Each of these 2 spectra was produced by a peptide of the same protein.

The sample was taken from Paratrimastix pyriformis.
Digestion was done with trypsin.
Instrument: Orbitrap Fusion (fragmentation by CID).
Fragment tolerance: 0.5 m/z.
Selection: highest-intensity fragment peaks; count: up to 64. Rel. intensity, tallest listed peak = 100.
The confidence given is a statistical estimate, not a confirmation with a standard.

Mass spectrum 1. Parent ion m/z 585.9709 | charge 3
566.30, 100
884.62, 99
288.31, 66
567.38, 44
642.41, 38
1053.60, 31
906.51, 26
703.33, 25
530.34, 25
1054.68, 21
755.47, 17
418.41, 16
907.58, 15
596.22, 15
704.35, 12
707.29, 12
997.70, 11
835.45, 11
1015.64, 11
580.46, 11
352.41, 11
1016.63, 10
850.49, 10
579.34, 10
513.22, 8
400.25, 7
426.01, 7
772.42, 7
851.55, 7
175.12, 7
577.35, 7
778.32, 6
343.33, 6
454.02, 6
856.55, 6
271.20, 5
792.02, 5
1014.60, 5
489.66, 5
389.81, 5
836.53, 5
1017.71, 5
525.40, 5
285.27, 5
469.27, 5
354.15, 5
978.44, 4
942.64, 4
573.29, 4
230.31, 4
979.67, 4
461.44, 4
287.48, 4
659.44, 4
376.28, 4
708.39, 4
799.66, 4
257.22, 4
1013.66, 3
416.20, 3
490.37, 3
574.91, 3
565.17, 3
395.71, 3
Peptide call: (+229.16)-WYQAGAFHPFFR (confidence 99%)
What each peak is:
m/z 175.12: y1
m/z 352.41: y5++
m/z 416.20: b1
m/z 418.41: b5++
m/z 461.44: y7++
m/z 469.27: y3
m/z 525.40: y9++
m/z 566.30: y4
m/z 567.38: y4 isotope
m/z 579.34: b2
m/z 596.22: b8++
m/z 703.33: y5
m/z 704.35: y5 isotope
m/z 707.29: b3
m/z 708.39: b3 isotope
m/z 835.45: b5
m/z 836.53: b5 isotope
m/z 850.49: y6
m/z 906.51: b6
m/z 907.58: b6 isotope
m/z 978.44: y8
m/z 1053.60: b7
m/z 1054.68: b7 isotope

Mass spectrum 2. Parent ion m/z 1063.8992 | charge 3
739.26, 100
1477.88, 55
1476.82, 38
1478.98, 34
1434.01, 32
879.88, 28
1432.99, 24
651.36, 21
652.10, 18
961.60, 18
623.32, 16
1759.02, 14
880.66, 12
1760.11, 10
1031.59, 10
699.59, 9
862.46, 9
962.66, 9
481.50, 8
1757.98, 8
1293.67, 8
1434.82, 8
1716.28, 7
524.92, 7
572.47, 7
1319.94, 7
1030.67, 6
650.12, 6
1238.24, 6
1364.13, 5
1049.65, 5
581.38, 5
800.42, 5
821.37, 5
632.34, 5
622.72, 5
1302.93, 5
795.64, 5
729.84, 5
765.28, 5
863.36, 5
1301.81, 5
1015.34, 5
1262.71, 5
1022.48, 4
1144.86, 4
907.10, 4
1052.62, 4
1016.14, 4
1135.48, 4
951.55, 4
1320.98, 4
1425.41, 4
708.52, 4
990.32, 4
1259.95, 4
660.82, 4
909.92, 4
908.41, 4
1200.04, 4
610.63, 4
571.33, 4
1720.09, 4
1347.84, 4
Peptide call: (+229.16)-VLEQYVSLTGLPALPPLFAMGYHQC(+57.02)R (confidence 99%)
What each peak is:
m/z 481.50: b6++
m/z 571.33: b3
m/z 699.59: b4
m/z 739.26: y12++
m/z 795.64: y13++
m/z 862.46: b5
m/z 863.36: b5 isotope
m/z 879.88: y15++
m/z 951.55: y7
m/z 961.60: b6
m/z 962.66: b6 isotope
m/z 1015.34: y18++
m/z 1022.48: y8
m/z 1030.67: b7-H2O
m/z 1031.59: b7-NH3
m/z 1262.71: b9
m/z 1319.94: b10
m/z 1320.98: b10 isotope
m/z 1432.99: b11
m/z 1476.82: y12
m/z 1757.98: y15

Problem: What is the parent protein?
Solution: Neutral alpha-glucosidase AB (PAPYR_5226, A0ABQ8UL30).

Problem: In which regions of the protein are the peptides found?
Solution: VLEQYVSLTGLPALPPLFAMGYHQCR (289-314), WYQAGAFHPFFR (647-658).

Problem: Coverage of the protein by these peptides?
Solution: Residue count: 38 covered of 968 total (4%).